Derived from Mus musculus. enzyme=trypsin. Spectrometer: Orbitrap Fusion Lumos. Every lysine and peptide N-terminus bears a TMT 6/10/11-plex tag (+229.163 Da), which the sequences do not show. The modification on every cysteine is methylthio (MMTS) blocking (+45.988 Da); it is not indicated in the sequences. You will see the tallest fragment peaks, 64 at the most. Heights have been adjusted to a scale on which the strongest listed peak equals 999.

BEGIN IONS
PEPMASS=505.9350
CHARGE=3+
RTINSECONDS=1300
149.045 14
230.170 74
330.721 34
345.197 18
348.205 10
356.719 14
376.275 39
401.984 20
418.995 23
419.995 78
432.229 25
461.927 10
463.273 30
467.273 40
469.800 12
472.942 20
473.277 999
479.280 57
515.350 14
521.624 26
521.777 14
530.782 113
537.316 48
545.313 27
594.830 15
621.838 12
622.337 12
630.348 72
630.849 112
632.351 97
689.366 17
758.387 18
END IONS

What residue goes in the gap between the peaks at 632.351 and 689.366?
A gap of 57.015 fits glycine (G), residue mass 57.021.

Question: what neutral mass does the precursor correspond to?
Taking the proton mass 1.00728 off the m/z and then multiplying by 3 gives 1514.783 Da.

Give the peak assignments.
{"y1 +K": 376.275, "y3++ +QR": 330.721, "b1 +D": 345.197, "b2 +S": 432.229, "b3 +L": 545.313, "b4 +S": 632.351, "b5 +G": 689.366, "y2-NH3": 515.350, "y8-H3PO4++": 537.316, "b6-H3PO4": 758.387, "b8-H3PO4++": 521.777, "p-H3PO4+++": 473.277, "intact tag": 230.170}

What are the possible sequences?
DSLSGS[Phospho]QRK
Confidence: very strong, 98%

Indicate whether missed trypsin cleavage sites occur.
Cleavage was missed after R8, for a total of 1.

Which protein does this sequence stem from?
Hamartin (Tsc1, Q9EP53), residues 507 to 515.

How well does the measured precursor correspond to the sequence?
Theoretical m/z 505.9359; mass error -1.8 ppm.

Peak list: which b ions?
b1, b2, b3, b4 and b5.